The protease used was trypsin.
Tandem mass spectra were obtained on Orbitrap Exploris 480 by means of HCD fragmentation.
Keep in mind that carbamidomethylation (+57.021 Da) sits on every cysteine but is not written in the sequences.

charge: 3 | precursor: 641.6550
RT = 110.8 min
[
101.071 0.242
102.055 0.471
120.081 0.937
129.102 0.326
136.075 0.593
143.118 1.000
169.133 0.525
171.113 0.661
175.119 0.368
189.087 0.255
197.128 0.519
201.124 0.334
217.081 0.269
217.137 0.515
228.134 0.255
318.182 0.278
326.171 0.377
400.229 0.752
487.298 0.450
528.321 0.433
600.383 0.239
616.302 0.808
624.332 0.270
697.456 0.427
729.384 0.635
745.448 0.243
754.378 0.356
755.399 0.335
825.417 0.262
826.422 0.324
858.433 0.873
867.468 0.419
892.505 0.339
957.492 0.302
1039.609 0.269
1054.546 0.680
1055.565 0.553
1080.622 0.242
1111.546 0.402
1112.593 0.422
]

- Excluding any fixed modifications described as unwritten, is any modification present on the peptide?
  Modifications to report: none.

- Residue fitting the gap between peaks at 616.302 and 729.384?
  The gap is 113.082, which matches leucine or isoleucine (L/I), residue mass 113.084.

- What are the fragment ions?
  101.071 imm Q | 102.055 imm E | 120.081 imm F | 136.075 imm Y | 189.087 a2 | 217.081 b2 | 326.171 internal-PVE | 400.229 y3 | 616.302 y5 | 729.384 y6 | 825.417 y14^2+ | 858.433 y7 | 957.492 y8 | 1054.546 y9

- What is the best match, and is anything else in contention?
  SEGYVFSVPVEISEPRQ (confident)

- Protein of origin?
  Regulatory protein VirG (RL2739, Q1MFP6, Rhizobium johnstonii), residues 230 to 246; number of other genes with the same peptide: 5.

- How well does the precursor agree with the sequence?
  That is an error of +0.5 ppm, since the calculated m/z is 641.6547.